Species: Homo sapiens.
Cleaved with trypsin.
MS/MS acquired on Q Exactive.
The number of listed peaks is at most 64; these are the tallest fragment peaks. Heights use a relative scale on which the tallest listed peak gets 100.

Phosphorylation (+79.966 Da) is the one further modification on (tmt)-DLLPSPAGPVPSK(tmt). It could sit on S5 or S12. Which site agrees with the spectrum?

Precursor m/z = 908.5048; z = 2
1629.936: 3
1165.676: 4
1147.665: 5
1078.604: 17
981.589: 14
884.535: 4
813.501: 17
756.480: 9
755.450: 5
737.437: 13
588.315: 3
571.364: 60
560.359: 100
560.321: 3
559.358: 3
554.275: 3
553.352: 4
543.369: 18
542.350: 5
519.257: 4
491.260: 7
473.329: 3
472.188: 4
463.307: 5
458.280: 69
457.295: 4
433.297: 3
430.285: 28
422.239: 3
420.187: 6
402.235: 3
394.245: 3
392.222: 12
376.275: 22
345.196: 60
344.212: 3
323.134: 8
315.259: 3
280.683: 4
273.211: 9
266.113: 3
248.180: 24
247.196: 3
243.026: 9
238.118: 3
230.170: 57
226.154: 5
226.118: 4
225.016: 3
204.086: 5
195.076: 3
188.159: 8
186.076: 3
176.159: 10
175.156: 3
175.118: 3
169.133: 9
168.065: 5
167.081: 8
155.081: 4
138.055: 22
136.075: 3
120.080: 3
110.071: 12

The peptide is (tmt)-DLLPS(ph)PAGPVPSK(tmt), with the modification on S5. Agreement with y3 at 560.359, y6 at 813.501 and y8 at 981.589 is found for S5 but not for S12.

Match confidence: 99%
Assigned peaks: y3 at 560.359, b2 at 458.280, b3 at 571.364, b1 at 345.196, cleaved tag at 230.170, a2 at 430.285, y1 at 376.275, a3 at 543.369, y6 at 813.501, y8 at 981.589, b5-H3PO4 at 737.437, y5 at 756.480, y3-H2O at 542.350, y2 at 463.307, y10-H3PO4 at 1147.665, int GP at 155.081, int PAG at 226.118, y7 at 884.535, b3-H2O at 553.352, int PAGPV at 422.239